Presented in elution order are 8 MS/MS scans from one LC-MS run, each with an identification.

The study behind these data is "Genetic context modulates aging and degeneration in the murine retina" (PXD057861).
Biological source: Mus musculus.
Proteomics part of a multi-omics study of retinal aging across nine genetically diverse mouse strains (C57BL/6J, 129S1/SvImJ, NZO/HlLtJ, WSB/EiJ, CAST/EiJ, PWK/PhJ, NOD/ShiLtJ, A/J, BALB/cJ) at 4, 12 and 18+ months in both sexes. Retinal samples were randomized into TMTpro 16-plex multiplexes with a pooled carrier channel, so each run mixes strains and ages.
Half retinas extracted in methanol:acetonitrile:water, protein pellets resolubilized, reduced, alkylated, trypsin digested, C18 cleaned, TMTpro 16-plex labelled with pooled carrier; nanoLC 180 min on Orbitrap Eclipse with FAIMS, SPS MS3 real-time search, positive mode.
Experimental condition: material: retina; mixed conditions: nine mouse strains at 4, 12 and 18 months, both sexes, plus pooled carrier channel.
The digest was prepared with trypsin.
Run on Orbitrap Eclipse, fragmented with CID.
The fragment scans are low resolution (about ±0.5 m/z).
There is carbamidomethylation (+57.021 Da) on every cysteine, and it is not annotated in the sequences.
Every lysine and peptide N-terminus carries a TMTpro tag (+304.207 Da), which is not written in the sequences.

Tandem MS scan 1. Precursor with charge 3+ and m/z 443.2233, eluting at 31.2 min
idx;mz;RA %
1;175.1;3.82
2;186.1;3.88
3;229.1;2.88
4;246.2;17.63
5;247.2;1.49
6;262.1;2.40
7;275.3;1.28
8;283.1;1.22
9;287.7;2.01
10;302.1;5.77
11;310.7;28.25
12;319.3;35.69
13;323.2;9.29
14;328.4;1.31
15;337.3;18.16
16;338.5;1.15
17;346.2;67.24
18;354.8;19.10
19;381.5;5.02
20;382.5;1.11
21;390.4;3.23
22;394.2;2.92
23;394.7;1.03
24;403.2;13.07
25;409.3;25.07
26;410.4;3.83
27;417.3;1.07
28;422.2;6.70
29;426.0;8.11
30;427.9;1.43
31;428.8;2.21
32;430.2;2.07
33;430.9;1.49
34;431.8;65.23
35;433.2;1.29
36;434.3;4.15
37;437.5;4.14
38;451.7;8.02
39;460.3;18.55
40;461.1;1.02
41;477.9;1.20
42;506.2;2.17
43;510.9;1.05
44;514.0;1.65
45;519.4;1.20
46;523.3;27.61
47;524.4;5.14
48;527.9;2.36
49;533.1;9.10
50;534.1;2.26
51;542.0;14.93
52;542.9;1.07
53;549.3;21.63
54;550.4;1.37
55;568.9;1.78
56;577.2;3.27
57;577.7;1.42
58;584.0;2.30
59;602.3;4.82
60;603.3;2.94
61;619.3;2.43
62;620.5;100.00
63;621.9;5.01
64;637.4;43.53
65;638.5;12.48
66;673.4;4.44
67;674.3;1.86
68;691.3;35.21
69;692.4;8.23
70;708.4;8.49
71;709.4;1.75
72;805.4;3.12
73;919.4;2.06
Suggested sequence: EDAANNYAR, 0.99
Modifications: only the fixed ones
Chemical formula: C49[13C]7H87N15[15N]2O20
Error: -0.6 ppm
Bonds covered: 8 of 8
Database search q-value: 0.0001
Peak annotations: [(175.1, "y1"), (246.2, "y2"), (409.3, "y3"), (523.3, "y4"), (262.1, "y4(2+)"), (637.4, "y5"), (319.3, "y5(2+)"), (708.4, "y6"), (354.8, "y6(2+)"), (390.4, "y7(2+)"), (434.3, "b1"), (549.3, "b2"), (620.5, "b3"), (691.3, "b4"), (346.2, "b4(2+)"), (805.4, "b5"), (403.2, "b5(2+)"), (919.4, "b6"), (460.3, "b6(2+)"), (542.0, "b7(2+)"), (506.2, "y4-NH3"), (602.3, "b3-H2O"), (673.4, "b4-H2O"), (337.3, "b4-H2O(2+)"), (410.4, "y3+i"), (524.4, "y4+i"), (550.4, "b2+i"), (638.5, "y5+i"), (674.3, "b4-H2O+i"), (692.4, "b4+i"), (709.4, "y6+i")]

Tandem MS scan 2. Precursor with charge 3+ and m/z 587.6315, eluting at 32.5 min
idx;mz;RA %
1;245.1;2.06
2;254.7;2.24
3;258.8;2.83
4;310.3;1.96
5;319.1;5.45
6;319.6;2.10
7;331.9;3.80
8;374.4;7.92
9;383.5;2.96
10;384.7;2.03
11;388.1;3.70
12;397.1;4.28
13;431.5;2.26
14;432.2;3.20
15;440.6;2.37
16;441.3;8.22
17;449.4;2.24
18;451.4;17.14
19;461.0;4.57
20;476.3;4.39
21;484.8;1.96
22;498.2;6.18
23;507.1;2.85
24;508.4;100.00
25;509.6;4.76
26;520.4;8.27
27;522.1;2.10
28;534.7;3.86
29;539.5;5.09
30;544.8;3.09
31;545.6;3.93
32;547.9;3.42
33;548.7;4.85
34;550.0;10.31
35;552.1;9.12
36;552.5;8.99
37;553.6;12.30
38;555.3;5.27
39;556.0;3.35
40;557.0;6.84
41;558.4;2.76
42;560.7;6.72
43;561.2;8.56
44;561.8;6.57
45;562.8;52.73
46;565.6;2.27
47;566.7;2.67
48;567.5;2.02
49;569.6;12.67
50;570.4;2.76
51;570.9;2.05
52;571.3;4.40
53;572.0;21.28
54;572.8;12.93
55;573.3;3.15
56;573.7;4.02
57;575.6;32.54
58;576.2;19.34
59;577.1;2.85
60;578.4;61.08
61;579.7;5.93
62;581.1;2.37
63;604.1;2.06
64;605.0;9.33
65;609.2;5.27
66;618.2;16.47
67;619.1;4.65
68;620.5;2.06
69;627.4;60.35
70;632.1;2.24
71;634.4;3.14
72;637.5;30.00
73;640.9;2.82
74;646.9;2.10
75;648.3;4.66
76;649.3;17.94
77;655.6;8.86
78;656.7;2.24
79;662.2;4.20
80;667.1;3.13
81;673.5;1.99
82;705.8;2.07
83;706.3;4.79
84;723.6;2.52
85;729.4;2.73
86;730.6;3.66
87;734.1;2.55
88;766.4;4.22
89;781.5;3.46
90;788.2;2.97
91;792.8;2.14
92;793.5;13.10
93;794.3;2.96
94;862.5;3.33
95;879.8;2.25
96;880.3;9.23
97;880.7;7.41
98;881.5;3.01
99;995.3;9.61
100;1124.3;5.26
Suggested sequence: GSAEGSSDEEGK, 0.99
Modifications: only the fixed ones
Chemical formula: C59[13C]14H119N15[15N]4O30
Error: +0.3 ppm
Bonds covered: 9 of 11
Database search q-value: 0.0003
From protein: Hepatoma-derived growth factor (Hdgf, P51859)
Taxon: Mus musculus
Peak annotations: [(451.4, "y1"), (508.4, "y2"), (637.5, "y3"), (766.4, "y4"), (449.4, "b2"), (520.4, "b3"), (649.3, "b4"), (706.3, "b5"), (793.5, "b6"), (562.8, "b9(2+)"), (627.4, "b10(2+)"), (794.3, "b6+i")]

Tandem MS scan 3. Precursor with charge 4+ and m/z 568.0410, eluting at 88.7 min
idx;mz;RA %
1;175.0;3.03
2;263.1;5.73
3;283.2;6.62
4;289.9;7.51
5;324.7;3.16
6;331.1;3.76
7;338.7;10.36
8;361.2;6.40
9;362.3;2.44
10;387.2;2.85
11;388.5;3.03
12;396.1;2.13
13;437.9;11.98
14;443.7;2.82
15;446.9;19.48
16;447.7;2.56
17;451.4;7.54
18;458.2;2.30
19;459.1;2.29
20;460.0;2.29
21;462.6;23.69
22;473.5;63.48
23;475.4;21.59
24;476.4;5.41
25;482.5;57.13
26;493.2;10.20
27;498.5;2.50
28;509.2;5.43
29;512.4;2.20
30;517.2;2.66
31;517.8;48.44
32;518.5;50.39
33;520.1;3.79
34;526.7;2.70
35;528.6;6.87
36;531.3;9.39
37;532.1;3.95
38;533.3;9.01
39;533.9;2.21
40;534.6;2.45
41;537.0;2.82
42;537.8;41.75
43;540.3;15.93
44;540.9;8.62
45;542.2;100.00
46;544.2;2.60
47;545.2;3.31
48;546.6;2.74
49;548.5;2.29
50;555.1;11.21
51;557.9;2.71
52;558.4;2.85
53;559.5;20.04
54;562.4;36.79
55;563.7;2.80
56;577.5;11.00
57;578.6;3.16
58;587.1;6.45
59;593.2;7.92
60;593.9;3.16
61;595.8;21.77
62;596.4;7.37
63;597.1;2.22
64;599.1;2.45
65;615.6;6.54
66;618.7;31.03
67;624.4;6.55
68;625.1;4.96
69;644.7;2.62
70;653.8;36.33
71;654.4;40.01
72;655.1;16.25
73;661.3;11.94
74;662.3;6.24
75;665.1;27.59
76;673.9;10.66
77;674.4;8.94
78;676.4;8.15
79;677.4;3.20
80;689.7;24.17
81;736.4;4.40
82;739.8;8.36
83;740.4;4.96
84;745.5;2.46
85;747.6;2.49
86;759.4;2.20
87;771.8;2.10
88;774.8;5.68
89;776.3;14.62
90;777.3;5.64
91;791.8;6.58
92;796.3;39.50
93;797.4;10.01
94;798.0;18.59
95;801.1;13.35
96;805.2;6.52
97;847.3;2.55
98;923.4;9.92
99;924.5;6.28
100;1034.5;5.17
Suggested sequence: GTGGVDTAAVGGVFDVSNADR, 0.99
Modifications: only the fixed ones
Chemical formula: C89[13C]7H154N26[15N]2O35
Error: +1.8 ppm
Bonds covered: 13 of 20
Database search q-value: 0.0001
From protein: Creatine kinase B-type (Ckb, Q04447)
Taxon: Mus musculus
Peak annotations: [(361.2, "y3"), (475.4, "y4"), (562.4, "y5"), (661.3, "y6"), (776.3, "y7"), (923.4, "y8"), (462.6, "y8(2+)"), (540.3, "y10(2+)"), (618.7, "y12(2+)"), (653.8, "y13(2+)"), (689.7, "y14(2+)"), (739.8, "y15(2+)"), (577.5, "b4"), (676.4, "b5"), (446.9, "b7(2+)"), (482.5, "b8(2+)"), (1034.5, "b9"), (595.8, "b11(2+)"), (673.9, "b13(2+)"), (665.1, "b13-H2O(2+)"), (476.4, "y4+i"), (578.6, "b4+i"), (662.3, "y6+i"), (677.4, "b5+i"), (777.3, "y7+i"), (924.5, "y8+i")]

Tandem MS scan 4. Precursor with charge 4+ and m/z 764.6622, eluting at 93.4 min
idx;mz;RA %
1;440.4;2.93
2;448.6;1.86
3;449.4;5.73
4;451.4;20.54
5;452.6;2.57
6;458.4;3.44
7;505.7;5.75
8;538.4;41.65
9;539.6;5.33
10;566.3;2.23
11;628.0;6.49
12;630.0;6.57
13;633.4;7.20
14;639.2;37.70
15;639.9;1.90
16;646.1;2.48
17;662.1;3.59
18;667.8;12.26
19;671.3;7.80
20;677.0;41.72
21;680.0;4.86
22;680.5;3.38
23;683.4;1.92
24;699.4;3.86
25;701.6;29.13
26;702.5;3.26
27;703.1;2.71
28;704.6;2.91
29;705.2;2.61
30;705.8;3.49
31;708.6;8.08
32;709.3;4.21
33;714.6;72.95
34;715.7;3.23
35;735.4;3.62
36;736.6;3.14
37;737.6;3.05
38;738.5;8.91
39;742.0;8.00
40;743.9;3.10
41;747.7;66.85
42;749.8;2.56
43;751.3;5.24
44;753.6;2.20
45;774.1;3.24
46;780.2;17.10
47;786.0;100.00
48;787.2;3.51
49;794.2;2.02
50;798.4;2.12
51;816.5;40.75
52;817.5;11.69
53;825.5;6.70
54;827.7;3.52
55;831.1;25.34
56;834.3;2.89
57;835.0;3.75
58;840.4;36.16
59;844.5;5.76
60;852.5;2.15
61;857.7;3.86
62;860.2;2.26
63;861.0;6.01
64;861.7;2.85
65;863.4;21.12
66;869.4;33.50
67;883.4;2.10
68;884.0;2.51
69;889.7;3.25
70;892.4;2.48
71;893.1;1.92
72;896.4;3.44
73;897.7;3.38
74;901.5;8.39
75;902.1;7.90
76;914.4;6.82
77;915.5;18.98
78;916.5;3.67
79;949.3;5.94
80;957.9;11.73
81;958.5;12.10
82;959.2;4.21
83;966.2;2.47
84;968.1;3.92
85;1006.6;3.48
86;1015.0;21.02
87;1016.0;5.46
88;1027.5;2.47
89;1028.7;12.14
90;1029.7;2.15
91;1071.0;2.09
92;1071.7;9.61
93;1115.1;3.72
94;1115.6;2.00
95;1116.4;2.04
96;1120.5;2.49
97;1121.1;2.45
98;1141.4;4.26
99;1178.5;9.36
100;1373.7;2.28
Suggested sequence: FNNFSLNLNTNHGHILVDYSK, 0.99
Modifications: only the fixed ones
Chemical formula: C126[13C]14H213N33[15N]4O39
Error: +0.8 ppm
Bonds covered: 12 of 20
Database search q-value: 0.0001
Peak annotations: [(451.4, "y1"), (538.4, "y2"), (701.6, "y3"), (816.5, "y4"), (915.5, "y5"), (1028.7, "y6"), (844.5, "y12(2+)"), (901.5, "y13(2+)"), (831.1, "y19(3+)"), (566.3, "b2"), (680.5, "b3"), (1027.5, "b6"), (861.0, "b12(2+)"), (677.0, "b15(3+)"), (714.6, "b16(3+)"), (747.7, "b17(3+)"), (1178.5, "b18(2+)"), (786.0, "b18(3+)"), (840.4, "b19(3+)"), (869.4, "b20(3+)"), (639.2, "y14(3+) or b14(3+)"), (957.9, "b14(2+) or y14(2+)"), (1015.0, "y15(2+) or b15(2+)"), (452.6, "y1+i"), (539.6, "y2+i"), (702.5, "y3+i"), (817.5, "y4+i"), (916.5, "y5+i"), (1029.7, "y6+i")]

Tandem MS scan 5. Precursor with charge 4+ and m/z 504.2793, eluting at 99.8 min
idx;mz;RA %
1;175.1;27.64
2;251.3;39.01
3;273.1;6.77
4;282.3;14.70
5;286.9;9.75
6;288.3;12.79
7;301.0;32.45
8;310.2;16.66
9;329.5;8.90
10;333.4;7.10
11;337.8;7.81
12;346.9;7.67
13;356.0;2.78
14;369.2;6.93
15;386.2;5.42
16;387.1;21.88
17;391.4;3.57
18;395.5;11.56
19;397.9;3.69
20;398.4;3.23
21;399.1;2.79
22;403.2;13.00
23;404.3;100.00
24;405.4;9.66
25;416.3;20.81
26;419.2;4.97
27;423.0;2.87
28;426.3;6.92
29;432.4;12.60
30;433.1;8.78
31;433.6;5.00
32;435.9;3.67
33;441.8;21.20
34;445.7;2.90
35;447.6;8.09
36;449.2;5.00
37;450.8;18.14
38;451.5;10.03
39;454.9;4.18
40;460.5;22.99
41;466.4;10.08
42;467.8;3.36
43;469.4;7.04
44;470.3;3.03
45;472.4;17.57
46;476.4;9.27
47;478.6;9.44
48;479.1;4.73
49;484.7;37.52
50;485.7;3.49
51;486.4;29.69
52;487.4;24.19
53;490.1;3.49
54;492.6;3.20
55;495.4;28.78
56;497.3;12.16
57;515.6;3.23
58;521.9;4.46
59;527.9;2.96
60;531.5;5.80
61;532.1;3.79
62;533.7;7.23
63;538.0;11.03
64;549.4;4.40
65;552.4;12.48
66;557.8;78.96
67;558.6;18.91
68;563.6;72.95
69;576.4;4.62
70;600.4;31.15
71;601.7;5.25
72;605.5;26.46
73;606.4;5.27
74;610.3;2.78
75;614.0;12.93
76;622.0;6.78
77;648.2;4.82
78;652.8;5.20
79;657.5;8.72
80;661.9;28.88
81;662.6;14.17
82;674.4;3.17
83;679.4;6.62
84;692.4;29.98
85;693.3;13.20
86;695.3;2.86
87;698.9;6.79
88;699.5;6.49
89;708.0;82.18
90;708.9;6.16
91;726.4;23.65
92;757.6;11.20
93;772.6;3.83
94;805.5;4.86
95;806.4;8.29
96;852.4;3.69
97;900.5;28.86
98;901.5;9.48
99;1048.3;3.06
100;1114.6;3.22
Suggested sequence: VPVGDQPPDIEFQIR, 0.99
Modifications: only the fixed ones
Chemical formula: C85[13C]7H145N21[15N]2O27
Error: +1.2 ppm
Bonds covered: 12 of 14
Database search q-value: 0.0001
From protein: Dynamin-1 (Dnm1, P39053)
Taxon: Mus musculus
Peak annotations: [(175.1, "y1"), (288.3, "y2"), (416.3, "y3"), (282.3, "y4(2+)"), (692.4, "y5"), (805.5, "y6"), (1114.6, "y9"), (557.8, "y9(2+)"), (622.0, "y10(2+)"), (679.4, "y11(2+)"), (708.0, "y12(2+)"), (757.6, "y13(2+)"), (806.4, "y14(2+)"), (404.3, "b1"), (251.3, "b2(2+)"), (600.4, "b3"), (301.0, "b3(2+)"), (657.5, "b4"), (772.6, "b5"), (900.5, "b6"), (605.5, "b9(2+)"), (661.9, "b10(2+)"), (726.4, "b11(2+)"), (674.4, "y5-H2O"), (405.4, "b1+i"), (693.3, "y5+i"), (901.5, "b6+i")]

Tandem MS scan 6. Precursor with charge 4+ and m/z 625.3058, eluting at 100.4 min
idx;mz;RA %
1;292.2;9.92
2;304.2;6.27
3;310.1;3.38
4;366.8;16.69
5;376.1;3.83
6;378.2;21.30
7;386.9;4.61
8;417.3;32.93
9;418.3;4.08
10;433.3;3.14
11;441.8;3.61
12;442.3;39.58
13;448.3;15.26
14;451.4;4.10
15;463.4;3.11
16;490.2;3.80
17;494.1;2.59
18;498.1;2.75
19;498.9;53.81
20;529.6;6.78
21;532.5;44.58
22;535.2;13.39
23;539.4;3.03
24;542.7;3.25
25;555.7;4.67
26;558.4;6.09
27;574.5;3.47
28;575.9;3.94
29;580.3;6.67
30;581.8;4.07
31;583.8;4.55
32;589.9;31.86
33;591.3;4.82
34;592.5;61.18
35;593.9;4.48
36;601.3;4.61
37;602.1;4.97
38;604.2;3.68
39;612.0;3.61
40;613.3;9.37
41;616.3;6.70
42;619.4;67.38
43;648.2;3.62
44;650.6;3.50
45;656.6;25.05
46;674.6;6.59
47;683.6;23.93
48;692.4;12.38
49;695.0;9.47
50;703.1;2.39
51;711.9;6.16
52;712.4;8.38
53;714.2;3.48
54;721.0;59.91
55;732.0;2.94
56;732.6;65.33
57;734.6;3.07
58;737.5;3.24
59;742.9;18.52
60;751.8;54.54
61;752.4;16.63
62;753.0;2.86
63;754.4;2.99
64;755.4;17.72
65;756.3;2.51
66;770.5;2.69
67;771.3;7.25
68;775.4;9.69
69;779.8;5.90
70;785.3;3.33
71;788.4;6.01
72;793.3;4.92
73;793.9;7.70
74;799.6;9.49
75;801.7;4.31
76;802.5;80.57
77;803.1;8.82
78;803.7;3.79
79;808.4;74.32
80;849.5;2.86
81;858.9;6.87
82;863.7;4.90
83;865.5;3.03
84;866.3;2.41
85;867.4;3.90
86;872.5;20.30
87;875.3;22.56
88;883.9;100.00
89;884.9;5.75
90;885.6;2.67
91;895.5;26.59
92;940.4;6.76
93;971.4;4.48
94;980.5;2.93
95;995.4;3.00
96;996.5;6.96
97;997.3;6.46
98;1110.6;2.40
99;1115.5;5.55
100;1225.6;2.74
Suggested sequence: ASEYQLNDSAGYYLSDLER, 0.99
Modifications: only the fixed ones
Chemical formula: C103[13C]7H165N25[15N]2O39
Error: +0.3 ppm
Bonds covered: 16 of 18
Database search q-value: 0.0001
From protein: Guanine nucleotide-binding protein G(t) subunit alpha-1 (Gnat1, P20612)
Taxon: Mus musculus
Peak annotations: [(304.2, "y2"), (417.3, "y3"), (532.5, "y4"), (619.4, "y5"), (732.6, "y6"), (366.8, "y6(2+)"), (895.5, "y7"), (448.3, "y7(2+)"), (1115.5, "y9"), (593.9, "y10(2+)"), (695.0, "y12(2+)"), (751.8, "y13(2+)"), (808.4, "y14(2+)"), (872.5, "y15(2+)"), (463.4, "b2"), (592.5, "b3"), (755.4, "b4"), (442.3, "b5(2+)"), (996.5, "b6"), (498.9, "b6(2+)"), (1110.6, "b7"), (1225.6, "b8"), (692.4, "b10(2+)"), (721.0, "b11(2+)"), (802.5, "b12(2+)"), (883.9, "b13(2+)"), (742.9, "y13-H2O(2+)"), (799.6, "y14-H2O(2+)"), (737.5, "b4-H2O"), (865.5, "b5-H2O"), (683.6, "b10-H2O(2+)"), (875.3, "b13-H2O(2+)"), (418.3, "y3+i"), (756.3, "b4+i")]

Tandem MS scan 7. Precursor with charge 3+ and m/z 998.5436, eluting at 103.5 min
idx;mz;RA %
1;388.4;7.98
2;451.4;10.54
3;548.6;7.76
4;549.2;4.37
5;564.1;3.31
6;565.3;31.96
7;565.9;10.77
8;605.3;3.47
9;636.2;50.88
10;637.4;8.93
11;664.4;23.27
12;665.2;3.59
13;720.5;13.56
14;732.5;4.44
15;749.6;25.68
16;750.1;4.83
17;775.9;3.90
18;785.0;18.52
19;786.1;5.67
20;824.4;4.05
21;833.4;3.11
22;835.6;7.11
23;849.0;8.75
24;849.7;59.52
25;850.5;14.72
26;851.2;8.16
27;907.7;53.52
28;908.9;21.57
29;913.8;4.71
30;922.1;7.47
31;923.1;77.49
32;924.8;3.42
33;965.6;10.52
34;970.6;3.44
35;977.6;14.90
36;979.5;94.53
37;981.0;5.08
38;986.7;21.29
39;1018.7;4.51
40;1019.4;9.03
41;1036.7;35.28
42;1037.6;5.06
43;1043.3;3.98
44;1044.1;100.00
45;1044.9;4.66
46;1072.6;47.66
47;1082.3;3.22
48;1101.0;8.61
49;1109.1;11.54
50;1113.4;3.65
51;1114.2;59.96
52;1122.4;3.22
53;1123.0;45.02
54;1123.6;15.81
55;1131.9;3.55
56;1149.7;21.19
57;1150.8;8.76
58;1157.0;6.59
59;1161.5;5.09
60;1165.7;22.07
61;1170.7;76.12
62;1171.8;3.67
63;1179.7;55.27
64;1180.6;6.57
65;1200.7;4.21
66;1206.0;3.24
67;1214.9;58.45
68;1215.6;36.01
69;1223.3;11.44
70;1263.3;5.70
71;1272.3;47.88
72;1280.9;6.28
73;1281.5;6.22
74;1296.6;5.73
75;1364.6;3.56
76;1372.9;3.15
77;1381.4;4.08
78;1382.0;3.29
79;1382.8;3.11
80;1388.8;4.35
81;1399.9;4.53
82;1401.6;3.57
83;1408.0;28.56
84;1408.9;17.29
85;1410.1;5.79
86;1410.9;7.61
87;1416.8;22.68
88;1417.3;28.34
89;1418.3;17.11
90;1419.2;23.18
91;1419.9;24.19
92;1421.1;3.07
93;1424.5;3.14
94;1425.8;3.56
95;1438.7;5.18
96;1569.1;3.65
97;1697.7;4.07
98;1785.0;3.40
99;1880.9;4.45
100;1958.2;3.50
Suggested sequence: EDDKLTEEEFIEGTLANK, 0.99
Modifications: only the fixed ones
Chemical formula: C113[13C]21H216N24[15N]6O45
Error: +0.9 ppm
Bonds covered: 15 of 17
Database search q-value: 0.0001
From protein: Recoverin (Rcvrn, P34057)
Taxon: Mus musculus
Peak annotations: [(451.4, "y1"), (565.3, "y2"), (749.6, "y4"), (907.7, "y6"), (1036.7, "y7"), (1149.7, "y8"), (1425.8, "y10"), (1785.0, "y13"), (1165.7, "y15(2+)"), (1223.3, "y16(2+)"), (1280.9, "y17(2+)"), (664.4, "b3"), (720.5, "b7(2+)"), (785.0, "b8(2+)"), (849.7, "b9(2+)"), (923.1, "b10(2+)"), (1958.2, "b11"), (979.5, "b11(2+)"), (1044.1, "b12(2+)"), (1072.6, "b13(2+)"), (1123.0, "b14(2+)"), (1179.7, "b15(2+)"), (1215.6, "b16(2+)"), (1272.3, "b17(2+)"), (732.5, "y4-NH3"), (1018.7, "y7-H2O"), (1114.2, "b14-H2O(2+)"), (1170.7, "b15-H2O(2+)"), (636.2, "a3 or y3"), (665.2, "b3+i"), (1037.6, "y7+i"), (1150.8, "y8+i")]

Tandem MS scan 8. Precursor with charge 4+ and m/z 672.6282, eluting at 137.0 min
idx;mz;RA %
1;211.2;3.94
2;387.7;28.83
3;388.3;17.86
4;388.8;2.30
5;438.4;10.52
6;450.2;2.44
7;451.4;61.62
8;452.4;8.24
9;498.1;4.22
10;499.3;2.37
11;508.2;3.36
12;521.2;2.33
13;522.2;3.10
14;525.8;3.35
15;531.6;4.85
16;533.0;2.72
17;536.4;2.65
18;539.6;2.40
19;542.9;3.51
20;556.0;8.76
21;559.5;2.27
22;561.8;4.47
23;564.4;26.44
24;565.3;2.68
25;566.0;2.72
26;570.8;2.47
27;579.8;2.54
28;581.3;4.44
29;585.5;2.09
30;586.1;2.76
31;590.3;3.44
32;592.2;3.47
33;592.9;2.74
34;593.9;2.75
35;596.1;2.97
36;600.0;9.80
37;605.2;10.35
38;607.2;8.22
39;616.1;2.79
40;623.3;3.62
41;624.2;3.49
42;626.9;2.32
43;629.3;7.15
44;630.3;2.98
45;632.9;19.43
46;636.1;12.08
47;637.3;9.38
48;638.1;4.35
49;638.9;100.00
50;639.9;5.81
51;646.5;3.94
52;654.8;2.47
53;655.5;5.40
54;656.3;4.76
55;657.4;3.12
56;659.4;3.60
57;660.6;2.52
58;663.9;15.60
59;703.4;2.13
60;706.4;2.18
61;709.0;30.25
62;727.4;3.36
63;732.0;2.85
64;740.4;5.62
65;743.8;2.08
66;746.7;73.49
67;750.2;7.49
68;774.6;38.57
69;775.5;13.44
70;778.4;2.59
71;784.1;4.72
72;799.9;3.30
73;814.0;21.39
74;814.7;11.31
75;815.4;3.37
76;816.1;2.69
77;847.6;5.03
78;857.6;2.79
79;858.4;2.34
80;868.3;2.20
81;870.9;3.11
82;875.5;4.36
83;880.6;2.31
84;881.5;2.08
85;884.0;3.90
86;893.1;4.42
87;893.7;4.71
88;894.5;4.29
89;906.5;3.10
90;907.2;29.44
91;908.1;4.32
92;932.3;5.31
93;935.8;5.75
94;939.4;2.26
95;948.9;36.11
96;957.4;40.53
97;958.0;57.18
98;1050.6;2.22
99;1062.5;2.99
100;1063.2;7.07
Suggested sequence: EDLEHLAASLDGAWTPLLK, 0.99
Modifications: only the fixed ones
Chemical formula: C110[13C]14H197N25[15N]4O36
Error: +0.4 ppm
Bonds covered: 7 of 18
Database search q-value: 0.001
Peak annotations: [(451.4, "y1"), (564.4, "y2"), (774.6, "y4"), (387.7, "y4(2+)"), (875.5, "y5"), (438.4, "y5(2+)"), (948.9, "y15(2+)"), (636.1, "b9(2+)"), (814.0, "b13(2+)"), (907.2, "b14(2+)"), (957.4, "b15(2+)"), (452.4, "y1+i"), (565.3, "y2+i"), (775.5, "y4+i")]